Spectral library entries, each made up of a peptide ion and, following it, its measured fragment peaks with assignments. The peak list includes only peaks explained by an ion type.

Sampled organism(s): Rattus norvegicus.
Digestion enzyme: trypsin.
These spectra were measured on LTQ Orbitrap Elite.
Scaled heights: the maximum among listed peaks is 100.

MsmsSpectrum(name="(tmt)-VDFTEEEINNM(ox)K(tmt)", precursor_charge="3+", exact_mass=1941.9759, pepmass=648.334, mz=[102.0548,120.0807,230.1701,301.2436,329.2391,376.2757,444.2629,459.3117,523.3114,573.3584,637.3608,674.3773,687.4000,692.3823,821.4237,922.4746,950.4688,1079.5087], i=[27.2,11.5,100.0,12.0,16.7,51.2,10.0,11.1,8.9,9.9,5.0,6.8,15.2,16.2,22.1,9.1,21.5,29.8], label=["imm(E)","imm(F)","whole tag","a1","b1","y1","b2","y2-CH4SO","y2","y3-CH4SO","y3","b4-H2O","y4-CH4SO","b4","b5","a6","b6","b7"])
Match confidence: 99%

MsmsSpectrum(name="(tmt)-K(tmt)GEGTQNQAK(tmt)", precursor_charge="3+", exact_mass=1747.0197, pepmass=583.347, mz=[230.1705,376.2777,387.2522,447.3148,466.2870,577.3430,577.6728,587.3364,689.4207,1173.6758], i=[83.5,76.2,52.2,90.8,44.8,42.1,100.0,42.2,79.9,33.0], label=["whole tag","y1","b3(2+)","y2","b5(2+)","p-H2O(3+)","p-NH3(3+)","b7(2+)","y4","b7"])
Match confidence: 99%